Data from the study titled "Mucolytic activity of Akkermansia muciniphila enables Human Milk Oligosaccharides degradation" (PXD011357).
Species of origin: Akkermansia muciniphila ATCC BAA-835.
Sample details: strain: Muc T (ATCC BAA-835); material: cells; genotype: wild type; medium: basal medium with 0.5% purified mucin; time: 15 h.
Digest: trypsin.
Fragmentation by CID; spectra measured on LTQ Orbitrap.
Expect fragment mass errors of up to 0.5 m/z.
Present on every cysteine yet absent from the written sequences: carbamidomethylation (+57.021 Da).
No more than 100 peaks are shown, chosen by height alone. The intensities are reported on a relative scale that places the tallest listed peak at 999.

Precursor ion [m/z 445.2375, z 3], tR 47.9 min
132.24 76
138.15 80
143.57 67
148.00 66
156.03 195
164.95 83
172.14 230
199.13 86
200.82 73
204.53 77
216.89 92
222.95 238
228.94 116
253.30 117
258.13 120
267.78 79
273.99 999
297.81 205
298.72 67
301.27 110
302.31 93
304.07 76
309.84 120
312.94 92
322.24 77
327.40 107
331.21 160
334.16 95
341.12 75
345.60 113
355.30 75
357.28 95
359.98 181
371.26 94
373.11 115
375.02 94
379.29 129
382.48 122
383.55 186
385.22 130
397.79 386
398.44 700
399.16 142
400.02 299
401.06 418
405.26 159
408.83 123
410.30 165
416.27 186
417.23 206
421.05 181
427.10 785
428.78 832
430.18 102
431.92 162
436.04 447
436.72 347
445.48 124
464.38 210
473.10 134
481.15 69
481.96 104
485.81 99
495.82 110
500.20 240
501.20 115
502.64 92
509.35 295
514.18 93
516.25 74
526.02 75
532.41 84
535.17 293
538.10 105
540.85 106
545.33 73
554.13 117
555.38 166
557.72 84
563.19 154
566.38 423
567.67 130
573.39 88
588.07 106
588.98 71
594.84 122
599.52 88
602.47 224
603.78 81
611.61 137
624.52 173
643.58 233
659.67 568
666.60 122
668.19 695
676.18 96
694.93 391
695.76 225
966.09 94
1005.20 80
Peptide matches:
#1 VTLLQLMAECR [0.90]
Modifications: only the fixed ones
Bond coverage: 6 of 10
Protein match: MotA/TolQ/ExbB proton channel (Amuc_0548, B2UP16)
Position in protein: 87-97
Neutral mass: 1332.691 Da
Residues the ladder does not order: V1-L4, C10-R11
Identified fragments:
- 535.17: y4
- 427.10: b4
- 555.38: b5
- 668.19: b6
- 436.04: b8²⁺
- 500.20: b9²⁺